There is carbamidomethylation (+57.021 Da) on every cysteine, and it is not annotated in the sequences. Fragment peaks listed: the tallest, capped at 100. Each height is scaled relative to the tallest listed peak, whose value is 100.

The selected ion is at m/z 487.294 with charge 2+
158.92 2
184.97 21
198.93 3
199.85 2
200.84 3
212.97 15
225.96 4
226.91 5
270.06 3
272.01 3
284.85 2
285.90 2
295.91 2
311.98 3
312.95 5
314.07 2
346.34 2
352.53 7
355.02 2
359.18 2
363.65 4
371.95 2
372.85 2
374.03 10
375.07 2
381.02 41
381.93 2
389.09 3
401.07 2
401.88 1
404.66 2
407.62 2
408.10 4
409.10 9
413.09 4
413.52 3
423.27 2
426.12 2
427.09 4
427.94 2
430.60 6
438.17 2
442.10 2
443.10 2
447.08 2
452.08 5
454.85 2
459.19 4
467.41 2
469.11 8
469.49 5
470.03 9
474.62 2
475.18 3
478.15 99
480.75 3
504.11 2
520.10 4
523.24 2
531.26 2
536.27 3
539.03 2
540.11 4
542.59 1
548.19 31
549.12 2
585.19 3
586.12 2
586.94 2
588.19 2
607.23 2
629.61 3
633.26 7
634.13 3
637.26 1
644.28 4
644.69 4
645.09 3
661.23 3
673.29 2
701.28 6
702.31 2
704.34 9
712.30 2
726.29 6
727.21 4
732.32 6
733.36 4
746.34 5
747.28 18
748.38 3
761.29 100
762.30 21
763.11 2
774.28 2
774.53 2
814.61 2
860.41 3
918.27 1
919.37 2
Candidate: IVGPAFTLR
How sure: fairly high
Mods: none
Molecular formula: C46H76N12O11
Calculated monoisotopic mass: 972.5757 Da
Order not shown by the fragments: T7-R9
Peaks accounted for: 389.09: y3, 536.27: y4, 607.23: y5, 704.34: y6, 761.29: y7, 381.02: y7^2, 860.41: y8, 212.97: b2, 585.19: b6, 184.97: a2, 478.15: parent-H2O^2, 762.30: y7 13C

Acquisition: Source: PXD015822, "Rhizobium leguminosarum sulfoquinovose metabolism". organism=Rhizobium cf. leguminosarum. The study examines how Rhizobium leguminosarum metabolises sulfoquinovose by comparing whole-cell proteomes of cultures grown with and without sulfoquinovose. Five biological replicates per growth condition were analysed by label-free quantification. Sample details: material: whole cell lysate; treatment: sulfoquinovose. Digestion: trypsin. Instrument: LTQ Orbitrap Elite (fragmentation by CID). Low-resolution MS/MS; allow 0.5 m/z on fragment masses.